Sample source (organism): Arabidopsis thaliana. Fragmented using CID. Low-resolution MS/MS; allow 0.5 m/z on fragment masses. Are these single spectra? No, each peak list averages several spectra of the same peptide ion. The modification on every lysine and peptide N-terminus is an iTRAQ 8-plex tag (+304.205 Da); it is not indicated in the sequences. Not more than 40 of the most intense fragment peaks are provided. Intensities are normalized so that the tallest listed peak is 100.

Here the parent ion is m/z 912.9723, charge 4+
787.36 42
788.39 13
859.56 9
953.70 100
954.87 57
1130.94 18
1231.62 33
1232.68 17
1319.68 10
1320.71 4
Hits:
1. NPMGFLLEAIHSAGYSGPLASPLYAPESALDR | 60%
Peaks accounted for:
* 787.36 = y_7
* 1231.62 = y_11
* 1130.94 = b_19²⁺
* 953.70 = b_15²⁺ or y_18²⁺
* 788.39 = y_7 isotope
* 1232.68 = y_11 isotope